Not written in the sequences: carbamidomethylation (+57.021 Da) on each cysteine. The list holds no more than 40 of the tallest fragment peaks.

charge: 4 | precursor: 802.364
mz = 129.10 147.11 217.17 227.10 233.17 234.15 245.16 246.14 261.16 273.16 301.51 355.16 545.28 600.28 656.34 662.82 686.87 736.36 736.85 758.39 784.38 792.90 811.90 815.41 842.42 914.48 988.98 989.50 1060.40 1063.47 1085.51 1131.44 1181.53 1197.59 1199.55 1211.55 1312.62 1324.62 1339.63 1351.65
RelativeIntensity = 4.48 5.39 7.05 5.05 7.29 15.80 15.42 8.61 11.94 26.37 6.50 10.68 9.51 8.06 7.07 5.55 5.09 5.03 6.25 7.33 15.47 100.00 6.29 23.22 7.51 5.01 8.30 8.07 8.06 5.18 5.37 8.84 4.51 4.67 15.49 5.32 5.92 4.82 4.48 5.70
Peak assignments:
y_9+: 815.41
y_5+: 545.28
b_10+: 1131.44
y_20++: 988.98
b_9+: 1060.40
y_8+: 758.39
y_17++: 811.90
y_10+: 914.48
y_13+: 1197.59
Possible sequences:
1. DEEEVEEEAAVPEQPQAEGPEVGGGVNGAQR (90%)
PTMs: none
Elemental formula: C131H204N38O56
Calculated monoisotopic mass: 3205.4283 Da
Intensity explained: 19%
Bond coverage: 9 of 30
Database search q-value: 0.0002
Protein match: Nuclear calmodulin-binding protein (URP, Q9YHD2)

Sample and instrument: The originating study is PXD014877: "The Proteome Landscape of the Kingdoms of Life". Sample details: organism: Gallus gallus; fraction: high-pH fraction 7. Digestion: trypsin. Instrument: Q Exactive, HCD.